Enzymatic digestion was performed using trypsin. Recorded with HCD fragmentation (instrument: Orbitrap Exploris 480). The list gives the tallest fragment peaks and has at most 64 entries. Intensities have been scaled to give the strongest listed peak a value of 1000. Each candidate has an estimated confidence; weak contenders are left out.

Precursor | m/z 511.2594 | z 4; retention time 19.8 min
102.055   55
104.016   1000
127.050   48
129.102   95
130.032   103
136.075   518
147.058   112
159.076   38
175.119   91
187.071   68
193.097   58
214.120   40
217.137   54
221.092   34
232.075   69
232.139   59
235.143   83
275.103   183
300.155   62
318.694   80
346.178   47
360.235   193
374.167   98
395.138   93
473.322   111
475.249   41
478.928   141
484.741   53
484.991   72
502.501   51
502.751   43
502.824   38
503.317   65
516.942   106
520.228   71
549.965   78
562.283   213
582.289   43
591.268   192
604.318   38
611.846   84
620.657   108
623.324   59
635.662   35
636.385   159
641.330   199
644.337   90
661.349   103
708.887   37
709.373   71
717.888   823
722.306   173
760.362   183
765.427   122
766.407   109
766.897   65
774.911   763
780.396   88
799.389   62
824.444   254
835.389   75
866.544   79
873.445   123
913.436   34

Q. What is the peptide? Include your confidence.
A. C(+71.04)GYVNPDRTTVEYIKGR (85%) or something unlisted (15%)

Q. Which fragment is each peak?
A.
- 175.119: y1
- 232.139: y2
- 360.235: y3
- 473.322: y4
- 636.385: y5
- 318.694: y5++
- 765.427: y6
- 611.846: y10++
- 717.888: y12++
- 478.928: y12+++
- 774.911: y13++
- 516.942: y13+++
- 824.444: y14++
- 549.965: y14+++
- 604.318: y15+++
- 623.324: y16+++
- 232.075: b2
- 395.138: b3
- 708.887: y12-H2O++
- 709.373: y12-NH3++
- 147.058: a1
- 193.097: internal-GY-CO
- 214.120: internal-VN
- 221.092: internal-GY
- 102.055: immonium E
- 136.075: immonium Y

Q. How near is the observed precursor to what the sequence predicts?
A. The mass error is +1.7 ppm, as the calculated m/z is 511.2586.

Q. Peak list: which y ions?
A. y1, y2, y3, y4, y5, y6, y10, y12, y13, y14, y15 and y16.

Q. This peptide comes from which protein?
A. 3-isopropylmalate dehydratase large subunit (leuC, B2UPW8), residues 230 to 246.

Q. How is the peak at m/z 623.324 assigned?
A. The peak at m/z 623.324 is y16+++: the last 16 residues (GYVNPDRTTVEYIKGR), charge 3+.